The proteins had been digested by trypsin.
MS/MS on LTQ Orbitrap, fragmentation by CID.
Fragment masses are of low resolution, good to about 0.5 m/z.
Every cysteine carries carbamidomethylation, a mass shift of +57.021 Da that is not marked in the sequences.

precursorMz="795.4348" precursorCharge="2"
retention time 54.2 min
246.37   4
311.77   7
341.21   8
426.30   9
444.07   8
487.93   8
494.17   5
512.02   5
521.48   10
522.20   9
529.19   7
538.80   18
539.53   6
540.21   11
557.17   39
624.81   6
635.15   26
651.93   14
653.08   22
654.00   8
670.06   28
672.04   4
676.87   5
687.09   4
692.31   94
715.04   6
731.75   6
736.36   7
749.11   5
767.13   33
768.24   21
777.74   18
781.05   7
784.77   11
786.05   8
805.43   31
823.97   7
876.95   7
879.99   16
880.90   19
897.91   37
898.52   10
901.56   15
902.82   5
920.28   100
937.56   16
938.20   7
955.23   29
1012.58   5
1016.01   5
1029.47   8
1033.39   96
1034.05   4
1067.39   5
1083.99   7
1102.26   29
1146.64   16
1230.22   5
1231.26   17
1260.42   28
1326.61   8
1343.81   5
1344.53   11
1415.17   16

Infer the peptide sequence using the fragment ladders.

From precursor m/z 795.4348 and charge 2+, the neutral mass comes to 1588.855 Da.

In the y series, reading runs from the C-terminus and begins at water plus a proton (19.018):
y ion 487.93: +468.91 = unidentified residues
y ion 635.15: +147.22 = F
y ion 692.31: +57.16 = G
y ion 805.43: +113.12 = L/I
y ion 920.28: +114.85 = D
y ion 1033.39: +113.11 = L/I
y ion 1146.64: +113.25 = L/I
y ion 1260.42: +113.78 = N
Last y ion to MH+: 329.44 = unidentified residues

b series read N-terminus first; origin at a proton (1.007):
b ion 444.07: +443.06 = unidentified residues
b ion 557.17: +113.10 = L/I
b ion 670.06: +112.89 = L/I
b ion 898.52: +228.46 = a gap, perhaps D + L/I, or E + V, or M + P, or N + N
b ion 955.23: +56.71 = G
b ion 1102.26: +147.03 = F
b ion 1231.26: +129.00 = E
b ion 1344.53: +113.27 = L/I
Delta mass, final b ion to full peptide (MH+ minus water): 227.32 = a gap, perhaps A + R, or K/Q + V, or L/I + N

The steps fix {329.44}NLLDLGFEL{227.32}, where a mass stands for residues that they leave open. Any L could be I.

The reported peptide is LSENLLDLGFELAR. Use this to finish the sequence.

329.44 = LSE (calculated 329.159)
227.32 = AR (calculated 227.138)
Peptide mass: 1588.846 Da (calculated).

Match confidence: 99%
Peak annotations:
920.28	y8
1033.39	y9
692.31	y6
557.17	b5
767.13	b7-H2O
805.43	y7
955.23	b9
1102.26	b10
670.06	b6
1260.42	y11
635.15	y5
653.08	b6-NH3
1231.26	b11
1146.64	y10
1344.53	b12
540.21	b5-NH3
898.52	b8
1326.61	b12-H2O
786.05	parent-H2O^2
654.00	b6-NH3+i
487.93	y4
444.07	b4
529.19	a5
311.77	b3-H2O
938.20	b9-NH3